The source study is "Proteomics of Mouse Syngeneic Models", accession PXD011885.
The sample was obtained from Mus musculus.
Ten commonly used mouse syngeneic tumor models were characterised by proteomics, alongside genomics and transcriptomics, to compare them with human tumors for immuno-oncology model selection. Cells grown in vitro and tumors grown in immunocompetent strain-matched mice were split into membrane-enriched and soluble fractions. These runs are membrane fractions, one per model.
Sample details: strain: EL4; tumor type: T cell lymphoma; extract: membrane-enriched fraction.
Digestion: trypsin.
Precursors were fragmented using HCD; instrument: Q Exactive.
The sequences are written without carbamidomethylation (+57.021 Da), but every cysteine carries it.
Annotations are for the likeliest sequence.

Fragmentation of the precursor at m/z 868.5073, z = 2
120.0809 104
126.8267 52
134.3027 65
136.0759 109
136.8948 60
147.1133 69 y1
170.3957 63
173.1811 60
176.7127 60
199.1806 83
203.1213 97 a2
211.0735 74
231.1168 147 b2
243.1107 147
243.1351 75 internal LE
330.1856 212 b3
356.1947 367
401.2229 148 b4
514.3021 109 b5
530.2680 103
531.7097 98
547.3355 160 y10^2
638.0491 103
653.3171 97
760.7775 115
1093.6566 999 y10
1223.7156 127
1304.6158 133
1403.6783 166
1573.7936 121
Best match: MVVALEPPVELQLGLK [strong]
PTMs: none
Chemical formula: C80H138N18O22S
Calculated monoisotopic mass: 1734.9954 Da
Precursor error: +2.7 ppm
Explained intensity: 47%
Bond coverage: 6 of 15
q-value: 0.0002
Source protein: Nesprin-3 (Syne3, Q4FZC9)
Location: 132-147
Taxon: Mus musculus
Measured neutral mass: 1735.000 Da